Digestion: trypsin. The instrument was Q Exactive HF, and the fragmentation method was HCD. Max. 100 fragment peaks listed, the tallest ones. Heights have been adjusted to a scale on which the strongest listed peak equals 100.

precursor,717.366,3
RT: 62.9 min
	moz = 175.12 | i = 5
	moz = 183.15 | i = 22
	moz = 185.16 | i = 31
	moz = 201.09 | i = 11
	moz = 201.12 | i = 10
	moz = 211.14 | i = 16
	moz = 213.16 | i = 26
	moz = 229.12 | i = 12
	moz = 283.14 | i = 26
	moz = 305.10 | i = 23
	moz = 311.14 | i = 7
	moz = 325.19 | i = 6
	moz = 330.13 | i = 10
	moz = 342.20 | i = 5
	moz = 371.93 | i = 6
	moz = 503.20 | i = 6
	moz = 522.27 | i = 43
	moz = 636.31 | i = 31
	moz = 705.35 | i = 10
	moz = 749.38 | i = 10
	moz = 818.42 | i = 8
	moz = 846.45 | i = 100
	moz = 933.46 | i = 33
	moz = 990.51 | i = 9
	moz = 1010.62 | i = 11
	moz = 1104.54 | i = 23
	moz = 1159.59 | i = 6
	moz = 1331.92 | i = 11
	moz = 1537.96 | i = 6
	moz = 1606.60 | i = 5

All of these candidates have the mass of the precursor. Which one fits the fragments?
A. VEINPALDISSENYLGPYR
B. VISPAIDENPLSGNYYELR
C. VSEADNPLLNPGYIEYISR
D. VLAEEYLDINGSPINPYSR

D.

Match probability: 99%
Assigned peaks: y7 = 846.45 | y4 = 522.27 | b8 = 933.46 | y5 = 636.31 | a2 = 185.16 | b2 = 213.16 | y10 = 1104.54 | int. PI-28 = 183.15 | int. PI = 211.14 | int. LD = 229.12 | int. AE = 201.09 | int. AEE = 330.13 | y6 = 749.38 | int. LD-28 = 201.12 | b6 = 705.35 | y9 = 990.51 | b7 = 818.42 | int. PIN = 325.19 | y1 = 175.12 | int. LDI = 342.20